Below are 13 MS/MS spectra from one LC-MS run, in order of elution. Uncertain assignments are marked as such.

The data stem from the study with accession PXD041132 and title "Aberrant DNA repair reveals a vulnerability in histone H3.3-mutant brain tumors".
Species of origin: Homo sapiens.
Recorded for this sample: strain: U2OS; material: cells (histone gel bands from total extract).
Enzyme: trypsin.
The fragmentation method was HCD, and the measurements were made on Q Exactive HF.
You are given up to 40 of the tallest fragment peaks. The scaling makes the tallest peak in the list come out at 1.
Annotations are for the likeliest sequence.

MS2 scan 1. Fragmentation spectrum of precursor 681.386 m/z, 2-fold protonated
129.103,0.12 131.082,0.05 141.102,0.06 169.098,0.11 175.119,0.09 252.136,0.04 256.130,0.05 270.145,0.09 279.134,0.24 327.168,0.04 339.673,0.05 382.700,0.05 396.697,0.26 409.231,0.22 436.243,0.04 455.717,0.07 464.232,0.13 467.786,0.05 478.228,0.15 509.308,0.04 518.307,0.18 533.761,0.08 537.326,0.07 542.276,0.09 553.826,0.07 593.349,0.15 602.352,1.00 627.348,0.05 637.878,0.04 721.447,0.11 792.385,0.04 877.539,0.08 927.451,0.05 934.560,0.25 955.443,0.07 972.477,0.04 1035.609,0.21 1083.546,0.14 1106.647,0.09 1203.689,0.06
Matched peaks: [(175.119, "y1 +R"), (409.231, "y3 +PH"), (537.326, "y4 +K"), (721.447, "y5 +K[Propionyl]"), (877.539, "y7 +GV"), (934.560, "y8 +G"), (467.786, "y8++"), (1035.609, "y9 +T"), (518.307, "y9++"), (1106.647, "y10 +A"), (553.826, "y10++"), (1203.689, "y11 +P"), (602.352, "y11++"), (637.878, "y12++ +A"), (256.130, "b3 +SAP"), (327.168, "b4 +A"), (509.308, "y9-H2O++"), (593.349, "y11-H2O++"), (131.082, "a2"), (141.102, "int AP-CO"), (169.098, "int AP"), (252.136, "int PAT-H2O"), (270.145, "int PAT")]
Ranking: {"SAPATGGVK[Propionyl]KPHR": "tentative, 55%", "SAPATGGVKK[Propionyl]PHR": "speculative, 35%"}
Too few site-determining ions to place the modification firmly.

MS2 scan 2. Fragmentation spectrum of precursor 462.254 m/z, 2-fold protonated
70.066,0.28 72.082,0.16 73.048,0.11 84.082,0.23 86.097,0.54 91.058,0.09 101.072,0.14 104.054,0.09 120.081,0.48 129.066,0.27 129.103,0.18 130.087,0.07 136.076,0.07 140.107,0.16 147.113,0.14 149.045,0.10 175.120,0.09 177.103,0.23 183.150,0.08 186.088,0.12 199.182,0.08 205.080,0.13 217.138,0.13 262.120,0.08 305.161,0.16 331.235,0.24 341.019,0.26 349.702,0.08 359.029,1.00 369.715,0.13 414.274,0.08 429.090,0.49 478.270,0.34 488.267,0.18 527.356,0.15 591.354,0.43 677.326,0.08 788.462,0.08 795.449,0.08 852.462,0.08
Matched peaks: [(147.113, "y1 +K"), (331.235, "y2 +K[Propionyl]"), (478.270, "y3 +M[Oxidation]"), (591.354, "y4 +L"), (369.715, "y5++ +F"), (795.449, "y6 +G"), (852.462, "y7 +G"), (129.066, "b2 +AG"), (186.088, "b3 +G"), (129.103, "y1-H2O"), (130.087, "y1-NH3"), (414.274, "y3-CH4SO"), (527.356, "y4-CH4SO"), (101.072, "a2"), (262.120, "int GGF"), (84.082, "Imm-K-NH3"), (86.097, "Imm-L/I"), (104.054, "Imm-M"), (120.081, "Imm-F")]
Ranking: {"AGGFLM[Oxidation]K[Propionyl]K": "good, 90%"}
Molecular formula: C42H70N10O11S
Share of listed intensity explained: 49%
Bond coverage: 7 of 7
Protein's organism: Homo sapiens
Residues whose order the peaks leave open: none

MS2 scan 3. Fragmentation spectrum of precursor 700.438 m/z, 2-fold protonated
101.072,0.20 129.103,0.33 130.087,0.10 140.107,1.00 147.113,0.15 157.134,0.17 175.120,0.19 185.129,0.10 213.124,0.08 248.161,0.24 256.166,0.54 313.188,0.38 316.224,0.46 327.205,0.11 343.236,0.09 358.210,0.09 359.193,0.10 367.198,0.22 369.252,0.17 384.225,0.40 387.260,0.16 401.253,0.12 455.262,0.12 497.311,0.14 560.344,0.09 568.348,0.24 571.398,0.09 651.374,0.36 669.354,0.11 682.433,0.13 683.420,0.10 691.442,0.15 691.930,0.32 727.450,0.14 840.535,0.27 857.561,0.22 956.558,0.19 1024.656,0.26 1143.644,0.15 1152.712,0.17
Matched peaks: [(147.113, "y1 +K"), (248.161, "y2 +T"), (560.344, "y4 +K[Propionyl]Q"), (727.450, "b7"), (840.535, "b8 +L"), (1024.656, "b9 +K[Propionyl]"), (1152.712, "b10 +Q"), (129.103, "y1-H2O"), (130.087, "y1-NH3"), (358.210, "y3-H2O"), (359.193, "y3-NH3"), (568.348, "b10-NH3++"), (691.930, "parent-NH3++"), (101.072, "Imm-Q")]
Ranking: {"RLVTTGVLK[Propionyl]QTK": "tentative, 40%", "something unlisted": "tentative, 60%"}

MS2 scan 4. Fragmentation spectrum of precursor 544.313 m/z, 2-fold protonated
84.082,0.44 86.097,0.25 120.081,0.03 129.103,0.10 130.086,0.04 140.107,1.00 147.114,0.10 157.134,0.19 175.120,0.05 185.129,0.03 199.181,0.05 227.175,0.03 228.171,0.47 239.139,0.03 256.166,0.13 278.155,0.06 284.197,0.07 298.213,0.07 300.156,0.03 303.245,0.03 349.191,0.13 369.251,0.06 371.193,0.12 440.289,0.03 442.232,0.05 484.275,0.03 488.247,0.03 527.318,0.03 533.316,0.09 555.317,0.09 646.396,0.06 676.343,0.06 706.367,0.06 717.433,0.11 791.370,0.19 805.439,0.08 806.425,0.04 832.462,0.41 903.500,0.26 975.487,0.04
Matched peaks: [(147.114, "y1 +K"), (278.155, "y2 +M"), (349.191, "y3 +A"), (533.316, "y4 +K[Propionyl]"), (646.396, "y5 +L"), (717.433, "y6 +A"), (832.462, "y7 +D"), (903.500, "y8 +A"), (256.166, "b2 +K[Propionyl]A"), (371.193, "b3 +D"), (442.232, "b4 +A"), (555.317, "b5 +L"), (129.103, "y1-H2O"), (130.086, "y1-NH3"), (239.139, "b2-NH3"), (157.134, "a1"), (228.171, "a2"), (527.318, "a5"), (185.129, "int AL"), (298.213, "int LK[Propionyl]"), (300.156, "int DAL"), (369.251, "int ALK[Propionyl]"), (440.289, "int ALK[Propionyl]A"), (484.275, "int DALK[Propionyl]"), (84.082, "Imm-K-NH3"), (86.097, "Imm-L/I")]
Ranking: {"K[Propionyl]ADALK[Propionyl]AMK": "fair, 80%", "[Propionyl]-KADALK[Propionyl]AMK": "speculative, 10%"}
Too few site-determining ions to place the modification firmly.
Protein's organism: Homo sapiens

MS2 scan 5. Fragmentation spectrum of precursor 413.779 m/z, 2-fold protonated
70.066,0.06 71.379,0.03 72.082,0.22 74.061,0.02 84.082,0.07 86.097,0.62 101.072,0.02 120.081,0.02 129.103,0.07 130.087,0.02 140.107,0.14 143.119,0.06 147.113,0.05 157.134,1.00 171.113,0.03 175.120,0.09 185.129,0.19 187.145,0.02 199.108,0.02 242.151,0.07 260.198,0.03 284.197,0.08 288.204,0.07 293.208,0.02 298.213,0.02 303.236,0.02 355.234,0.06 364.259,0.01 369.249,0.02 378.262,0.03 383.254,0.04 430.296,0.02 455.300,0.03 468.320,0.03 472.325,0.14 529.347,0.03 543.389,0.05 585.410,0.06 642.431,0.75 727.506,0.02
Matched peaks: [(175.120, "y1 +R"), (288.204, "y2 +L"), (472.325, "y3 +K[Propionyl]"), (585.410, "y4 +L"), (293.208, "y4++"), (642.431, "y5 +G"), (378.262, "y6++ +I"), (185.129, "b2 +AI"), (242.151, "b3 +G"), (355.234, "b4 +L"), (455.300, "y3-NH3"), (157.134, "a2"), (143.119, "int IG-CO"), (171.113, "int IG"), (284.197, "int IGL"), (298.213, "int LK[Propionyl]"), (468.320, "int IGLK[Propionyl]"), (86.097, "Imm-L/I")]
Ranking: {"AIGLK[Propionyl]LR": "good, 90%"}
Molecular formula: C38H71N11O9
Share of listed intensity explained: 77%
Bond coverage: 6 of 6
Residues whose order the peaks leave open: none

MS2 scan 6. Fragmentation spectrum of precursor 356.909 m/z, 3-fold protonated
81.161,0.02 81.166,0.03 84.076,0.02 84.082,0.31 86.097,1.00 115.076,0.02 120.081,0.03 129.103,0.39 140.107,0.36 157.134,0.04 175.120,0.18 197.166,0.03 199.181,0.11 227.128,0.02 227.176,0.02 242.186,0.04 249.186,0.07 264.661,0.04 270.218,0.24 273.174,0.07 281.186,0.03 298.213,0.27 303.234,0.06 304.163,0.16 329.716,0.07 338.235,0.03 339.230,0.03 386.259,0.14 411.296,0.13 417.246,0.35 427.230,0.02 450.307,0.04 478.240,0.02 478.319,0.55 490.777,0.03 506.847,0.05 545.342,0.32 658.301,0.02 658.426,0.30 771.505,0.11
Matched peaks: [(175.120, "y1 +R"), (304.163, "y2 +E"), (417.246, "y3 +L"), (545.342, "y4 +K"), (273.174, "y4++"), (658.426, "y5 +L"), (329.716, "y5++"), (771.505, "y6 +L"), (386.259, "y6++"), (478.319, "y7++ +K[Propionyl]"), (298.213, "b2 +LK[Propionyl]"), (411.296, "b3 +L"), (264.661, "y4-NH3++"), (281.186, "b2-NH3"), (270.218, "a2"), (199.181, "int LL-CO"), (227.176, "int LL"), (242.186, "int LK"), (84.082, "Imm-K-NH3"), (86.097, "Imm-L/I")]
Ranking: {"LK[Propionyl]LLKLER": "good, 90%"}
Molecular formula: C50H93N13O12
Share of listed intensity explained: 77%
Bond coverage: 7 of 7
Protein's organism: Homo sapiens
Residues whose order the peaks leave open: none

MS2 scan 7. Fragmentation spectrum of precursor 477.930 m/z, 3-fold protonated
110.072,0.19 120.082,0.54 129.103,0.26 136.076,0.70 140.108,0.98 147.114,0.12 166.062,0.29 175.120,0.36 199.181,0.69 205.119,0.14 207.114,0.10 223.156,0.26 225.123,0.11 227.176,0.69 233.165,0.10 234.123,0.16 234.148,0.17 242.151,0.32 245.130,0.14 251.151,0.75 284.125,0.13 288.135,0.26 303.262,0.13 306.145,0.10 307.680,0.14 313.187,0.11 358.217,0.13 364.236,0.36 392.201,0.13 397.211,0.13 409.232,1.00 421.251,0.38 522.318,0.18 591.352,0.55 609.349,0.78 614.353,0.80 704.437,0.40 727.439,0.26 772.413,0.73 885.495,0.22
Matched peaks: [(175.120, "y1 +R"), (409.232, "y3 +PH"), (205.119, "y3++"), (522.318, "y4 +L"), (609.349, "y5 +S"), (772.413, "y6 +Y"), (885.495, "y7 +L"), (242.151, "b2 +GK[Propionyl]"), (313.187, "b3 +A"), (392.201, "y3-NH3"), (225.123, "b2-NH3"), (288.135, "int ASF-H2O"), (306.145, "int ASF"), (110.072, "Imm-H"), (120.082, "Imm-F"), (136.076, "Imm-Y")]
Ranking: {"GK[Propionyl]ASFLYSLPHR": "good, 90%"}
Molecular formula: C67H102N18O17
Share of listed intensity explained: 42%
Bond coverage: 8 of 11
Protein's organism: Homo sapiens
Residues whose order the peaks leave open: G1-K2, S4-F5, P10-H11

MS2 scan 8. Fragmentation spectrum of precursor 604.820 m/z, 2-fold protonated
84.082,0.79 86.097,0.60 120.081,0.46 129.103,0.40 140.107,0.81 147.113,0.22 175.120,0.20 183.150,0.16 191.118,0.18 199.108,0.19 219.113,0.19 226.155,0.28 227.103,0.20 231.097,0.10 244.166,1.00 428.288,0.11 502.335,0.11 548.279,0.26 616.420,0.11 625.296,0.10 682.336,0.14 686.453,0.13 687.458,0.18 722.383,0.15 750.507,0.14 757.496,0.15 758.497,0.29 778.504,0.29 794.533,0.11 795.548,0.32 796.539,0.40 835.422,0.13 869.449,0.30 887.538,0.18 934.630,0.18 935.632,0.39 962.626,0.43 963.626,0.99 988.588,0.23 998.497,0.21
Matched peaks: [(175.120, "y1 +R"), (722.383, "y5"), (869.449, "y6 +F"), (998.497, "y7 +E"), (548.279, "y8++ +P"), (183.150, "a2"), (86.097, "Imm-L/I"), (120.081, "Imm-F")]
Ranking: {"LPEFSFEK[Propionyl]R": "fair, 70%", "something unlisted": "speculative, 30%"}

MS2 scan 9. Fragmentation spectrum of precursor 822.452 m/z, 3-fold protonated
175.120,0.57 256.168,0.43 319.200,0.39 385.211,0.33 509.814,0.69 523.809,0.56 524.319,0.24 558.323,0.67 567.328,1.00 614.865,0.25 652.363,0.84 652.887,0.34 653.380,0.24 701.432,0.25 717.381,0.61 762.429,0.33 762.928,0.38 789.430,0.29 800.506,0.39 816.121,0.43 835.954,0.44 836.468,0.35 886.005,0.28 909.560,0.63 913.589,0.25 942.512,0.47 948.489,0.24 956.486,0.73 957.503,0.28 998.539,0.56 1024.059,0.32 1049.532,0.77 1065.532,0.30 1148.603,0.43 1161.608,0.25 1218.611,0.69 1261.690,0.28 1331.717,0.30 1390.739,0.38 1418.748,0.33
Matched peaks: [(319.200, "y3 +TAK"), (998.539, "y9"), (1161.608, "y10 +Y"), (1218.611, "y11 +G"), (1331.717, "y12 +L"), (1418.748, "y13 +S"), (909.560, "b8"), (523.809, "b9++ +H"), (567.328, "b10++ +S"), (762.429, "b14++"), (835.954, "b15++ +F"), (942.512, "b17++ +VN"), (1024.059, "b18++ +Y"), (558.323, "b10-H2O++"), (614.865, "b11-H2O++"), (816.121, "parent-H2O+++"), (762.928, "b14++ iso1")]
Ranking: {"LIRDK[Propionyl]VAGHSLGYGFVNYVTAK via the M+1 peak": "good, 90%"}
Molecular formula: C114H178N30O31
Share of listed intensity explained: 46%
Bond coverage: 11 of 21
Protein's organism: Homo sapiens
Residues whose order the peaks leave open: L1-G8, V16-N17, T20-K22

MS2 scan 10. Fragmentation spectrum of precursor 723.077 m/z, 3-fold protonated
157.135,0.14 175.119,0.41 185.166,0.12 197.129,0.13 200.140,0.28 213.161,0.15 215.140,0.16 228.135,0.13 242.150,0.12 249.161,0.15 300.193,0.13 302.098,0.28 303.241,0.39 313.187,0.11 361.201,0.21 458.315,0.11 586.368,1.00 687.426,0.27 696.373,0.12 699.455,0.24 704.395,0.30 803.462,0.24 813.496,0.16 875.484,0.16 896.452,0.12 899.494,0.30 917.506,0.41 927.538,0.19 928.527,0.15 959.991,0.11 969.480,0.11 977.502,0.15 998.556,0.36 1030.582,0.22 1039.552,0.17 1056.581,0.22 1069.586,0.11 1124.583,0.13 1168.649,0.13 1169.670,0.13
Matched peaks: [(175.119, "y1 +R"), (458.315, "y4 +AVL"), (586.368, "y6 +GA"), (699.455, "y7 +L"), (813.496, "y8 +N"), (927.538, "y9 +N"), (1056.581, "y10 +E"), (1169.670, "y11 +L"), (899.494, "b8"), (998.556, "b9 +V"), (1039.552, "y10-NH3"), (242.150, "int LGA"), (302.098, "int DGE"), (313.187, "int LGAA")]
Ranking: {"TKLDGEK[Propionyl]AVLENNLGAAVLR": "speculative, 30%", "TK[Propionyl]LDGEKAVLENNLGAAVLR": "speculative, 10%", "something unlisted": "tentative, 60%"}
Too few site-determining ions to place the modification firmly.

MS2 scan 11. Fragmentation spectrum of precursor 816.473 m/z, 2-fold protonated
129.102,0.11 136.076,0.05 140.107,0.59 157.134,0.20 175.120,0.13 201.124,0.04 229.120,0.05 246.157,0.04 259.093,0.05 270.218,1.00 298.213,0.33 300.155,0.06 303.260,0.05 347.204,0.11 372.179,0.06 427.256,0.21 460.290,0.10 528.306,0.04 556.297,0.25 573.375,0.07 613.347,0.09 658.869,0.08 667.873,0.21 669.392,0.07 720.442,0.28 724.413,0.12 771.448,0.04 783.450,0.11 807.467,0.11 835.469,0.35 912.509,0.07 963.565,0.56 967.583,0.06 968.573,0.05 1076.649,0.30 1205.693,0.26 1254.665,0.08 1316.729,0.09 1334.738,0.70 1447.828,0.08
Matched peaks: [(175.120, "y1 +R"), (246.157, "y2 +A"), (347.204, "y3 +T"), (460.290, "y4 +L"), (573.375, "y5 +L"), (720.442, "y6 +F"), (835.469, "y7 +D"), (963.565, "y8 +K"), (1076.649, "y9 +I"), (1205.693, "y10 +E"), (1334.738, "y11 +E"), (667.873, "y11++"), (1447.828, "y12 +I"), (724.413, "y12++"), (298.213, "b2 +K[Propionyl]I"), (427.256, "b3 +E"), (556.297, "b4 +E"), (912.509, "b7 +IKD"), (1316.729, "y11-H2O"), (658.869, "y11-H2O++"), (157.134, "a1"), (270.218, "a2"), (528.306, "a4"), (807.467, "parent-H2O++"), (259.093, "int EE"), (372.179, "int IEE")]
Ranking: {"K[Propionyl]IEEIKDFLLTAR": "good, 85%", "[Propionyl]-KIEEIKDFLLTAR": "speculative, 5%"}
Too few site-determining ions to place the modification firmly.
Molecular formula: C75H126N18O22
Share of listed intensity explained: 80%
Bond coverage: 12 of 12
Protein's organism: Homo sapiens
Residues whose order the peaks leave open: none

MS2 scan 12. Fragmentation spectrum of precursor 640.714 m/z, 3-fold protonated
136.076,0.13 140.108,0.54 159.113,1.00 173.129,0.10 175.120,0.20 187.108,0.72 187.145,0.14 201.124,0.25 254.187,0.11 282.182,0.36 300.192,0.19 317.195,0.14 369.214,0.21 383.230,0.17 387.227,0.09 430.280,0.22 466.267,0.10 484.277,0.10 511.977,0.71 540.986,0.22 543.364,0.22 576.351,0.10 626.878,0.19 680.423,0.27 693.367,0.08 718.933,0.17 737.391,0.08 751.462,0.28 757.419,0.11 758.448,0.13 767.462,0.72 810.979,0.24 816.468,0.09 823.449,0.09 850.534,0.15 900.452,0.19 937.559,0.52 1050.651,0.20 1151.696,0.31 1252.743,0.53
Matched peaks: [(175.120, "y1 +R"), (317.195, "y3 +AA"), (430.280, "y4 +L"), (543.364, "y5 +L"), (680.423, "y6 +H"), (751.462, "y7 +A"), (850.534, "y8 +V"), (937.559, "y9 +S"), (1050.651, "y10 +I"), (1151.696, "y11 +T"), (576.351, "y11++"), (1252.743, "y12 +T"), (626.878, "y12++"), (718.933, "y13++ +K[Propionyl]"), (767.462, "y14++ +P"), (810.979, "y15++ +S"), (540.986, "y15+++"), (187.108, "b2 +SV"), (300.192, "b3 +L"), (387.227, "b4 +S"), (484.277, "b5 +P"), (282.182, "b3-H2O"), (369.214, "b4-H2O"), (466.267, "b5-H2O"), (159.113, "a2"), (173.129, "int LS-CO"), (201.124, "int LS"), (383.230, "int PK[Propionyl]T")]
Ranking: {"SVLSPK[Propionyl]TTISVAHLLAAR": "good, 90%"}
Molecular formula: C86H150N24O25
Share of listed intensity explained: 77%
Bond coverage: 15 of 17
Protein's organism: Homo sapiens
Residues whose order the peaks leave open: S1-V2

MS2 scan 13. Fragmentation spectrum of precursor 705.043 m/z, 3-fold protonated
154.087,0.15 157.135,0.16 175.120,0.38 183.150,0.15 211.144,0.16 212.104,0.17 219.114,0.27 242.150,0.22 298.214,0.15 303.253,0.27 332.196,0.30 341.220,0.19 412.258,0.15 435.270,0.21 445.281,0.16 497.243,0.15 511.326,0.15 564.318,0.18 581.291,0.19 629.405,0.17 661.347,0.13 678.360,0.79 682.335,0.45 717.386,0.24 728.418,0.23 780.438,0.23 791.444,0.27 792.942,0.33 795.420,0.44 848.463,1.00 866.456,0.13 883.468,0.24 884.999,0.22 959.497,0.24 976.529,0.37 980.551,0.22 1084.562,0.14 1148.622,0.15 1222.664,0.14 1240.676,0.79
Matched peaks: [(175.120, "y1 +R"), (435.270, "y3 +FL"), (564.318, "y4 +E"), (678.360, "y5 +N"), (791.444, "y6 +I"), (848.463, "y7 +G"), (976.529, "y8 +Q"), (219.114, "b2 +FA"), (332.196, "b3 +L"), (445.281, "b4 +L"), (629.405, "b5 +K[Propionyl]"), (661.347, "b12++"), (959.497, "y8-NH3"), (242.150, "int K[Propionyl]G"), (298.214, "int LK[Propionyl]")]
Ranking: {"FALLK[Propionyl]GSFSEQGINEFLR via the M+1 peak": "good, 90%"}
Molecular formula: C98H150N24O28
Share of listed intensity explained: 45%
Bond coverage: 11 of 17
Protein's organism: Homo sapiens
Residues whose order the peaks leave open: F1-A2, G6-E10, F16-L17